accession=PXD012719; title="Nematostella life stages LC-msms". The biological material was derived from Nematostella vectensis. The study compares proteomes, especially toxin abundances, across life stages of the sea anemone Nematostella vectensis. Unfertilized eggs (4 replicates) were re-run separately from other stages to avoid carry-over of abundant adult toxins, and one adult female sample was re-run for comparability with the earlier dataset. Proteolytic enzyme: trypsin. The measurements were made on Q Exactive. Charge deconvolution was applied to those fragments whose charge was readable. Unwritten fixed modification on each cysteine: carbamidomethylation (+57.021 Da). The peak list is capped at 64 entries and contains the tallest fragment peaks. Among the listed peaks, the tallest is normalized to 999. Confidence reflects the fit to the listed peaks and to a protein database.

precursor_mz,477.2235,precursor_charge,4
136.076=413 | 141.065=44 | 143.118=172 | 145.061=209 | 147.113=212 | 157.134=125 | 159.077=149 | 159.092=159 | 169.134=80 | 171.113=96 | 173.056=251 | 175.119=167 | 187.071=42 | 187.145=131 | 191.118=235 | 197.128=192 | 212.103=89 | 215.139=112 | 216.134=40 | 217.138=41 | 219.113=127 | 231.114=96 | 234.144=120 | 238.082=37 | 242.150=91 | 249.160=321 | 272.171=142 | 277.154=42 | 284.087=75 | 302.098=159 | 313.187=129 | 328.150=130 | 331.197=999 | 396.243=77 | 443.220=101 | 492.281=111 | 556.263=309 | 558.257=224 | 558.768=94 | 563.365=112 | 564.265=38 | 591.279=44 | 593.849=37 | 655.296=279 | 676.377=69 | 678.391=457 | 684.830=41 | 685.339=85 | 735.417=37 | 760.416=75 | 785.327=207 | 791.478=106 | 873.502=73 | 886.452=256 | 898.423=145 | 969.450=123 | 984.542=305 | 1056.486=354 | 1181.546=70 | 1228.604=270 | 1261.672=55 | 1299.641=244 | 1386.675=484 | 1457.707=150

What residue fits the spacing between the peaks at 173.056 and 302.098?
Delta = 129.042; match: glutamate (E) (residue mass 129.043).

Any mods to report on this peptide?
The answer is no.

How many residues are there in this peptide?
17 residues in total.

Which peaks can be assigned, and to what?
145.061 a2; 147.113 y1; 173.056 b2; 216.134 y2-H2O; 234.144 y2; 284.087 b3-H2O; 302.098 b3; 313.187 y3-H2O; 331.197 y3; 556.263 int DHRF; 684.830 y12-H2O^2; 886.452 y7; 1228.604 y10; 1299.641 y11; 1386.675 y12; 1457.707 y13

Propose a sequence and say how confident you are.
DGEFASAINDHRFDPSK 99%

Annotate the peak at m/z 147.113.
m/z: 147.113 | Ion: y1 | Description: the last residue (K), charge 1+

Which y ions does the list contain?
y1, y2, y3, y7, y10, y11, y12 and y13.

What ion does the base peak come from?
m/z 331.197 is assigned as y3, that is, the last 3 residues (PSK), charge 1+.

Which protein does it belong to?
Phytanoyl-CoA dioxygenase (NEMVEDRAFT_v1g238707, A7RJA0), residues 220 to 236.